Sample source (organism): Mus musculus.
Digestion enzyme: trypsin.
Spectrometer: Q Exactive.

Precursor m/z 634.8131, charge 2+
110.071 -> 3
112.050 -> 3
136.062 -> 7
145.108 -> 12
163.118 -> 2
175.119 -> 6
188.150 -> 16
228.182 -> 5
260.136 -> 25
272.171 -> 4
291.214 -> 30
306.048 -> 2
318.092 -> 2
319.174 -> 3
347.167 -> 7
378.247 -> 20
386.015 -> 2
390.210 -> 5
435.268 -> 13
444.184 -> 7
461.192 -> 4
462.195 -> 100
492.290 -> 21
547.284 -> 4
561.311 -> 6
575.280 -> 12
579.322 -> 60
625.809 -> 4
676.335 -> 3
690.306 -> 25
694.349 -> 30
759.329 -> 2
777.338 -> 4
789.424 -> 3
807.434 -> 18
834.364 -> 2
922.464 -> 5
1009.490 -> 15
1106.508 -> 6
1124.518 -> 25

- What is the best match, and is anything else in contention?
  (itraq4)-DSDIDSGGSK(itraq4)
Probability correct: 0.99

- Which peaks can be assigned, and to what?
  m/z 145.108: whole tag
m/z 260.136: b1
m/z 291.214: y1
m/z 319.174: a2
m/z 347.167: b2
m/z 378.247: y2
m/z 435.268: y3
m/z 444.184: b3-18
m/z 462.195: b3
m/z 492.290: y4
m/z 547.284: a4
m/z 561.311: y5-18
m/z 575.280: b4
m/z 579.322: y5
m/z 625.809: p-18^2+
m/z 676.335: y6-18
m/z 690.306: b5
m/z 694.349: y6
m/z 759.329: b6-18
m/z 777.338: b6
m/z 789.424: y7-18
m/z 807.434: y7
m/z 834.364: b7
m/z 922.464: y8
m/z 1009.490: y9

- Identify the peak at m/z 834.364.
  Assignment for m/z 834.364: b7, i.e. the first 7 residues (DSDIDSG), charge 1+.

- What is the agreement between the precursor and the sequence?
  Calculation gives m/z 634.8141, hence an error of -1.5 ppm.

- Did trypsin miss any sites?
  No site was missed.